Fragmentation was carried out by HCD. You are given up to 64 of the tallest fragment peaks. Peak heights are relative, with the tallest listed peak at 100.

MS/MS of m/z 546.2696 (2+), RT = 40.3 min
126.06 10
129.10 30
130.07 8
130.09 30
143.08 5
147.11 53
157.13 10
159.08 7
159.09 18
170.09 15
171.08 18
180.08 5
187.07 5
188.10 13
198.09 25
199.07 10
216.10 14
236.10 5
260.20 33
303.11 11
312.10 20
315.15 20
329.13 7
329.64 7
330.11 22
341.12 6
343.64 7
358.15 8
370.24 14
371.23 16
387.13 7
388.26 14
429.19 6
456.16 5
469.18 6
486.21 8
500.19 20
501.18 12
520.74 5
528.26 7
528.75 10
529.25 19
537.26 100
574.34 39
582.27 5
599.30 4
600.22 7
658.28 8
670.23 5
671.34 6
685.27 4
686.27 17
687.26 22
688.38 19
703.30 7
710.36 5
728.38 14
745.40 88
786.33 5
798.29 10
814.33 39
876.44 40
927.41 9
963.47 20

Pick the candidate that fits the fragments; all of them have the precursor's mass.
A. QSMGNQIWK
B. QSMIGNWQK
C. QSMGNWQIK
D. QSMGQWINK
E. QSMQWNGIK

C, i.e. QSMGNWQIK.

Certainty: secure, 99%
Interpreted peaks:
* 537.26 = p-H2O²⁺
* 745.40 = y6
* 147.11 = y1
* 876.44 = y7
* 814.33 = b7-H2O
* 574.34 = y4
* 260.20 = y2
* 129.10 = y1-H2O
* 130.09 = y1-NH3
* 198.09 = b2-H2O
* 687.26 = b6-NH3
* 330.11 = b3-NH3
* 315.15 = int WQ
* 500.19 = b5-H2O
* 963.47 = y8
* 688.38 = y5
* 159.09 = immonium W
* 686.27 = b6-H2O
* 371.23 = y3-NH3
* 388.26 = y3
* 370.24 = y3-H2O
* 728.38 = y6-NH3
* 216.10 = b2
* 188.10 = a2
* 501.18 = b5-NH3
* 303.11 = int MGN
* 199.07 = b2-NH3
* 927.41 = b8-H2O
* 486.21 = int GNWQ
* 358.15 = int GNW
* 387.13 = b4-NH3
* 329.13 = b3-H2O
* 429.19 = int NWQ